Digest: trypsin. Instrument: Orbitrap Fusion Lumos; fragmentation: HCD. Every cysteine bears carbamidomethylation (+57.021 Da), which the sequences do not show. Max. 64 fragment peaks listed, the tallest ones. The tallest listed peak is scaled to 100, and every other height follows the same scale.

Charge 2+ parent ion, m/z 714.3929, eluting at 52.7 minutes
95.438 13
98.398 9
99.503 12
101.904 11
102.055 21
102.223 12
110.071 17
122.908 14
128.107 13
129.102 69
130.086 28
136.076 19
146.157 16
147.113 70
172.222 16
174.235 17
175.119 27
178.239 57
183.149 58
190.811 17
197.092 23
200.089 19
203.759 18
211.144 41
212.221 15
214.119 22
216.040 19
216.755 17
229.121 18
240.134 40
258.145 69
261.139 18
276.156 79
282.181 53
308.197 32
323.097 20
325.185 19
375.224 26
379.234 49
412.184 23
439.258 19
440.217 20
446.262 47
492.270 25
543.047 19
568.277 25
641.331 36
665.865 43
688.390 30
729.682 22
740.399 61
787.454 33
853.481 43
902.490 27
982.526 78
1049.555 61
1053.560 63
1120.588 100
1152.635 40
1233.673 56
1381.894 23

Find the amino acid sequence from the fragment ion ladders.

The precursor has m/z 714.3929 and charge 2+, which gives a neutral mass of 1426.771 Da.

y series | from C-terminus | start H2O + H+ (19.018):
y1 147.113: +128.095 = K
y2 276.156: +129.043 = E
y3 375.224: +99.068 = V
y4 446.262: +71.038 = A
y6 688.390: +242.128 = a gap that may be E + L/I, or K + N (this step gives no order)
y7 787.454: +99.064 = V
y8 902.490: +115.036 = D
y9 1049.555: +147.065 = F
y10 1120.588: +71.033 = A
y11 1233.673: +113.085 = L/I
From the last y ion to the intact peptide (MH+): 194.11 = a gap consistent with P + P

b ions: N-terminus first, starting mass one proton (1.007):
b? 308.197: +307.190 = unidentified residues
b? 379.234: +71.037 = A
b? 641.331: +262.097 = a gap that may be D + F, or M + M (this step gives no order)
b? 740.399: +99.068 = V
b? 853.481: +113.082 = L/I
b? 982.526: +129.045 = E
b? 1053.560: +71.034 = A
b? 1152.635: +99.075 = V
What remains between the final b ion and the whole peptide (MH+, less water)? 257.13 = a gap that may be A + W, or E + K, or R + T (this step gives no order)

What the steps support is {194.11}LAFDVLEAVEK; they leave the rest open. Mass does not tell L from I, so L stands for either.

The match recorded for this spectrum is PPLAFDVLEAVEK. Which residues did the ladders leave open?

194.11 Da is PP, whose residues add up to 194.106.
Total: 1426.771 Da calculated, 1426.771 Da from the precursor.

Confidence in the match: 0.99
Ions assigned: E immonium 102.055 | y1-H2O 129.102 | y1-NH3 130.086 | y1 147.113 | int. PL-CO 183.149 | int. PL 211.144 | y2-H2O 258.145 | y2 276.156 | int. PLA 282.181 | b3 308.197 | y3 375.224 | b4 379.234 | y4 446.262 | b6 641.331 | y12²⁺ 665.865 | y6 688.390 | b7 740.399 | y7 787.454 | b8 853.481 | y8 902.490 | b9 982.526 | y9 1049.555 | b10 1053.560 | y10 1120.588 | b11 1152.635 | y11 1233.673